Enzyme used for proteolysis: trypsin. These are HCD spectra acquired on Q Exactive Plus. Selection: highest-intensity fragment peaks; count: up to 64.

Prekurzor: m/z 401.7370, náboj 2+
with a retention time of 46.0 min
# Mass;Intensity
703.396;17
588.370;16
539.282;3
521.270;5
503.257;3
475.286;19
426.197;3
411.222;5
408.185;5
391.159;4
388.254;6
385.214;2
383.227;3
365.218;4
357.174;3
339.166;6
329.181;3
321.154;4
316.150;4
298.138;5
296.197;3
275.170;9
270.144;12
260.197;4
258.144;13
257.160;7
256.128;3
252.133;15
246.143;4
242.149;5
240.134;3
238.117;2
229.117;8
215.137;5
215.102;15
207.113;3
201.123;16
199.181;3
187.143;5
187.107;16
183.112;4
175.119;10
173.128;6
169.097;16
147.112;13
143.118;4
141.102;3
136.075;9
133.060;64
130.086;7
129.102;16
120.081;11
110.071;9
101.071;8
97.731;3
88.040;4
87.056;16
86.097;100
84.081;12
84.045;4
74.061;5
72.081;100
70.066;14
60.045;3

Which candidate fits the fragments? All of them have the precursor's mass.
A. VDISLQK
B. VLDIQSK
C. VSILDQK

Answer: A

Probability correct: 99%
Annotation:
72.081  imm(V)
86.097  imm(L/I)
475.286  y4
703.396  y6
588.370  y5
201.123  int(IS)
129.102  y1-H2O
187.107  a2
215.102  b2
258.144  y2-NH3
147.112  y1
84.081  imm(K-NH3)
275.170  y2
101.071  imm(Q)
229.117  int(DI)
257.160  y2-H2O
130.086  y1-NH3
173.128  int(IS-CO)
388.254  y3
298.138  int(DIS-H2O)
242.149  int(LQ)
316.150  int(DIS)
88.040  imm(D)
183.112  int(IS-H2O)
84.045  imm(Q-NH3)
329.181  int(SLQ)
60.045  imm(S)